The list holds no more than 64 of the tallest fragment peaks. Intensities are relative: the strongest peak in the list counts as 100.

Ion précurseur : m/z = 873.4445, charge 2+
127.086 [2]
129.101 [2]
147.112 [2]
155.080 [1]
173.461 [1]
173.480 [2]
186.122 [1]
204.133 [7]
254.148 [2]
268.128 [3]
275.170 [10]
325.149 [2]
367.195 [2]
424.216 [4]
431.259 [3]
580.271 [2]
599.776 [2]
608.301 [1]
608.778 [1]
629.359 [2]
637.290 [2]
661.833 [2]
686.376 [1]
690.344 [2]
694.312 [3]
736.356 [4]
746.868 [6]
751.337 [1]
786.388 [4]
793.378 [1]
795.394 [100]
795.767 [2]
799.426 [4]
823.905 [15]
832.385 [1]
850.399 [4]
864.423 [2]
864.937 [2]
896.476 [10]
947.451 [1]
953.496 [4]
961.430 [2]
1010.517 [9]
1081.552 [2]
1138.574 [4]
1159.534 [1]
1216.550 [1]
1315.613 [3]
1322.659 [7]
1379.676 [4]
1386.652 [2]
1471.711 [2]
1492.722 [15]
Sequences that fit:
#1 VGPP(+15.99)GPSGAGGPP(+15.99)GPTGVAGK	0.90
Molecular formula: C75H120N22O26
Calculated mass: 1744.8744 Da
Precursor mass error: +0.0 ppm
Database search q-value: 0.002
Neutral mass: 1744.874 Da
Labelled peaks:
- 127.086: int(GP-CO)
- 129.101: a2+
- 147.112: y1+
- 155.080: int(GP)
- 186.122: y2-H2O+
- 204.133: y2+
- 254.148: b3+
- 268.128: int(GPP(+15.99))
- 275.170: y3+
- 325.149: int(GPP(+15.99)G)
- 367.195: b4+
- 424.216: b5+
- 431.259: y5+
- 608.301: b7+
- 629.359: y7+
- 661.833: y16++
- 686.376: y8+
- 690.344: y17++
- 736.356: b9+
- 746.868: y18++
- 786.388: y19-H2O++
- 793.378: b10+
- 795.394: y19++
- 799.426: y9+
- 823.905: y20++
- 832.385: b11-H2O+
- 850.399: b11+
- 896.476: y10+
- 947.451: b12+
- 953.496: y11+
- 1010.517: y12+
- 1081.552: y13+
- 1138.574: y14+
- 1315.613: b16+
- 1322.659: y16+
- 1379.676: y17+
- 1471.711: b18+
- 1492.722: y18+

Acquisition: The sample was obtained from Labeo rohita. Recorded for this sample: material: intestine tissue; treatment: vehicle (PBS injection); time: 48 hours post infection. The digestion used trypsin. Instrument = Orbitrap Fusion; fragmentation = HCD.